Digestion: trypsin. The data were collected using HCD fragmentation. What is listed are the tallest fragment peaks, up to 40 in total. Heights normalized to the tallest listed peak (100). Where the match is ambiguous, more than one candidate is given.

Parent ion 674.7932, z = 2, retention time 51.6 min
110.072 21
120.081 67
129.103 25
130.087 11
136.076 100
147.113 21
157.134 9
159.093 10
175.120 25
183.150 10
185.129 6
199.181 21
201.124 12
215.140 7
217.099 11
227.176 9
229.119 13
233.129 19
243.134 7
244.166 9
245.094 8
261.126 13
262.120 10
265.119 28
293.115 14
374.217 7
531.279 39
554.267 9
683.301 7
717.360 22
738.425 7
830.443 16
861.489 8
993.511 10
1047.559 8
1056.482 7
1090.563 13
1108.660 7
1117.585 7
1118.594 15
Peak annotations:
120.081: imm F
129.103: y1-H2O
130.087: y1-NH3
136.076: imm Y
147.113: y1
265.119: a2
293.115: b2
554.267: y4
1056.482: y8
Best candidate: YEEMIEFMEK
P(correct): 0.90
Chemical formula: C60H89N11O20S2; Monoisotopic mass: 1347.5727 Da; Mass error: -0.6 ppm; Matched intensity: 42%; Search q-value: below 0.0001; Neutral mass: 1347.572 Da